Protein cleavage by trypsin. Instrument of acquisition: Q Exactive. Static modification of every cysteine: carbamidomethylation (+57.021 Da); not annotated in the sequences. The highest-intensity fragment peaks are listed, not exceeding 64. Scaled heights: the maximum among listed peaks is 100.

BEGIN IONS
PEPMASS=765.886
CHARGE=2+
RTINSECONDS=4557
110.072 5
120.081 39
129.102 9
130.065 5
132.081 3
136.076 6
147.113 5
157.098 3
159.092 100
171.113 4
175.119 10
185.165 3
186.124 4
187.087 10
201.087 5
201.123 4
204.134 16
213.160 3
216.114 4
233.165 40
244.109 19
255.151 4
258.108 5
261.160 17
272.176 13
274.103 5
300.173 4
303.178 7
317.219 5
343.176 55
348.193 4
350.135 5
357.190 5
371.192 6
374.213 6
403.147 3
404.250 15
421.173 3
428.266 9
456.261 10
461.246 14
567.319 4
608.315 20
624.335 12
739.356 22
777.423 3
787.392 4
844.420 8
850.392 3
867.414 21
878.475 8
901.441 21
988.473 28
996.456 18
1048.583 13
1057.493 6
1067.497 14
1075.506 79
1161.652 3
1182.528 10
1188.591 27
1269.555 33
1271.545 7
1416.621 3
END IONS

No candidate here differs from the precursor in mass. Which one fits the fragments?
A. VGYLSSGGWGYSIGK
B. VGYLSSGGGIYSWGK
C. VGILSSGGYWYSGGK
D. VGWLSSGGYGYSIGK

Final answer: D, VGWLSSGGYGYSIGK. Totals of matched b and y ions: 7 for A, 3 for B, 5 for C and 15 for D.

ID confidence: probable, 90%
Peak labels: imm(W) at 159.092, y11 at 1075.506, b3 at 343.176, y10 at 988.473, y12 at 1188.591, y9 at 901.441, internal GW at 244.109, y2 at 204.134, y4 at 404.250, internal WL-CO at 272.176, y6 at 624.335, b4 at 456.261, a2 at 129.102, a4 at 428.266, y8 at 844.420, imm(Y) at 136.076, y11-H2O at 1057.493, y3 at 317.219, internal GWL at 357.190, y1 at 147.113, internal GW-CO at 216.114, y5 at 567.319, y7 at 787.392, internal WL at 300.173, internal IG at 171.113, internal LS at 201.123, y2-H2O at 186.124, b2 at 157.098